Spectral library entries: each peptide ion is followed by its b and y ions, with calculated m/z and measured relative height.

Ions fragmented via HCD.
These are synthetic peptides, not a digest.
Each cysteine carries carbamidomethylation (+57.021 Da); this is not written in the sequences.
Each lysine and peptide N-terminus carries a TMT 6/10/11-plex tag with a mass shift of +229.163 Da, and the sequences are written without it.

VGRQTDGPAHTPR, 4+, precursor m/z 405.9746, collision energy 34
175.119 27.0 = y1
255.643 17.0 = y4^2
271.684 4.0 = b3^2
272.172 26.0 = y2
329.239 3.0 = b1
339.688 3.0 = y6^2
368.198 10.0 = y7^2
373.219 37.0 = y3
386.260 4.0 = b2
443.751 59.0 = b6^2
450.576 4.0 = b11^3
472.262 100.0 = b7^2
510.278 21.0 = y4
520.788 22.0 = b8^2
556.307 73.0 = b9^2
581.315 9.0 = y5
943.516 2.0 = b7

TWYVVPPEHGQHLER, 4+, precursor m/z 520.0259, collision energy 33
175.119 6.0 = y1
277.656 1.0 = y4^2
304.162 2.0 = y2
331.218 3.0 = b1
368.184 2.0 = y9^3
400.535 18.0 = y10^3
417.246 2.0 = y3
438.725 16.0 = y7^2
503.247 4.0 = y8^2
517.297 13.0 = b2
551.773 37.0 = y9^2
554.305 3.0 = y4
600.299 100.0 = y10^2
649.834 4.0 = y11^2
680.361 43.0 = b3
682.363 5.0 = y5
739.385 8.0 = y6
779.429 34.0 = b4
876.443 5.0 = y7
878.497 5.0 = b5
1005.486 2.0 = y8
1102.539 6.0 = y9

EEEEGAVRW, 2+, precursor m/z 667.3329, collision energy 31
205.097 14.0 = y1
359.213 25.0 = b1
361.198 5.0 = y2
460.267 6.0 = y3
488.255 19.0 = b2
531.304 7.0 = y4
565.288 62.0 = b8^2
588.325 39.0 = y5
617.298 33.0 = b3
717.368 25.0 = y6
746.341 38.0 = b4
803.362 42.0 = b5
846.410 40.0 = y7
874.399 100.0 = b6
973.468 39.0 = b7
975.453 36.0 = y8

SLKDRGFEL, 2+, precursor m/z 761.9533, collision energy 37
317.202 18.0 = b1
430.286 11.0 = b2
451.789 47.0 = b4^2
529.840 35.0 = b5^2
547.314 3.0 = y7^2
558.351 8.0 = b6^2
603.856 7.0 = y8^2
621.336 90.0 = y5
631.885 14.0 = b7^2
696.406 100.0 = b8^2
736.362 9.0 = y6
787.544 6.0 = b3
902.571 58.0 = b4
1093.620 7.0 = y7
1206.704 9.0 = y8

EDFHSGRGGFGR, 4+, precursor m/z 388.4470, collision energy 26
175.119 8.0 = y1
232.140 6.0 = y2
310.827 28.0 = y9^3
325.180 1.0 = y6^2
353.691 12.0 = y7^2
359.213 10.0 = b1
359.849 3.0 = y10^3
379.209 3.0 = y3
379.687 4.0 = b4^2
397.207 100.0 = y8^2

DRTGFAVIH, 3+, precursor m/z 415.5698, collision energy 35
156.077 100.0 = y1
251.153 4.0 = b2^2
269.161 7.0 = y2
330.187 1.0 = b4^2
345.197 4.0 = b1
368.229 1.0 = y3
403.722 8.0 = b5^2
439.240 54.0 = b6^2
488.774 51.0 = b7^2
545.316 11.0 = b8^2
643.356 2.0 = y6
806.436 2.0 = b5
877.473 10.0 = b6
976.541 8.0 = b7

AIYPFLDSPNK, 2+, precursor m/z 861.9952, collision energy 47
301.207 100.0 = b1
376.276 11.0 = y1
414.291 37.0 = b2
490.319 3.0 = y2
577.355 10.0 = b3
587.371 10.0 = y3
674.407 7.0 = b4
789.430 1.0 = y5